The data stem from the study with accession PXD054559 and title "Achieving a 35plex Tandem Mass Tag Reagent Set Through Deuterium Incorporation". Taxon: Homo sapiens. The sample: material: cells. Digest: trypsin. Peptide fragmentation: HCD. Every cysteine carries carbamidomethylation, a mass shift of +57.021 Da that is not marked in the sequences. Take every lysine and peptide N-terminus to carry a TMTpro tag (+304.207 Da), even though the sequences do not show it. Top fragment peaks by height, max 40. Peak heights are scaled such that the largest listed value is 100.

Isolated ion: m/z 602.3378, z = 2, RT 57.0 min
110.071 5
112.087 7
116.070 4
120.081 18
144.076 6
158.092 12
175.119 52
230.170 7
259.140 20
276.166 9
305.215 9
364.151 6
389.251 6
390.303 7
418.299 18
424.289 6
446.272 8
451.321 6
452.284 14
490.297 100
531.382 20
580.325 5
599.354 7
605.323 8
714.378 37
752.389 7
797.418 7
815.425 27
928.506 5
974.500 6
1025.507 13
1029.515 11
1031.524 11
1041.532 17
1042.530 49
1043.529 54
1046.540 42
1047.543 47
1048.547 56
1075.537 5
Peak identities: imm(R-NH3) at 112.09 | imm(F) at 120.08 | y1-NH3 at 158.09 | y1 at 175.12 | y2-NH3 at 259.14 | y2 at 276.17 | tag ion at 305.22 | internal FDT at 364.15 | y3 at 389.25 | a1 at 424.29 | b1 at 452.28 | y4 at 490.30 | b2 at 599.35 | y5 at 605.32 | b3 at 714.38 | y6 at 752.39 | b4-H2O at 797.42 | b4 at 815.43 | b5 at 928.51
Peptide matches:
1. FFDTITR - 0.99
Monoisotopic mass: 1202.6620 Da
Source protein: Nuclear exosome regulator NRDE2 (NRDE2, Q9H7Z3)
Residues: 1020-1026
Organism: Homo sapiens
Observed mass: 1202.661 Da